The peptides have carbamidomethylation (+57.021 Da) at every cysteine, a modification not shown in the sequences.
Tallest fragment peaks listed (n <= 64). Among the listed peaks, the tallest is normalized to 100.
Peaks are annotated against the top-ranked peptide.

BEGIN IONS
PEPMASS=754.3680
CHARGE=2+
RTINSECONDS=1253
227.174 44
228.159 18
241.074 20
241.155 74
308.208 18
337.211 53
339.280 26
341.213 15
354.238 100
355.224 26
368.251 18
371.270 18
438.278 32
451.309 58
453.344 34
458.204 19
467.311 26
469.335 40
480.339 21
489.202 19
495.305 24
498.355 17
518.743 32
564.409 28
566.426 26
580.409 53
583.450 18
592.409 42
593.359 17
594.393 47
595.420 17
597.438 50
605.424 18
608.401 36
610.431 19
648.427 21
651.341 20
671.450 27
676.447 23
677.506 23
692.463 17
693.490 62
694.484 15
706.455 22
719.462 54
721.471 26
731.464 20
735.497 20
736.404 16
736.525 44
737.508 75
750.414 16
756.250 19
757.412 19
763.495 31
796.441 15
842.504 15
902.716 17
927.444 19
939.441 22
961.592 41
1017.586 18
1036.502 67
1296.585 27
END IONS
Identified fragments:
| m/z | ion |
|---|---|
| 939.441 | y9 |
| 1036.502 | y10 +P |
| 518.743 | y10^2 |
| 341.213 | b4 |
Likeliest peptide: VIAGMPPDFGFGSGR (0.60)
Neutral mass: 1506.721 Da

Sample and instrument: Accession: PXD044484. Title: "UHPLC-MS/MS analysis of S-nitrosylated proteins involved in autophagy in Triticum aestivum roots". The sample was prepared from Triticum aestivum. Recorded for this sample: strain: Kazanskaya Yubileinaya; material: root tips; extract: water-soluble proteins, in-gel trypsin digest of excised gel band. Protease used: trypsin. The instrument was timsTOF Pro 2.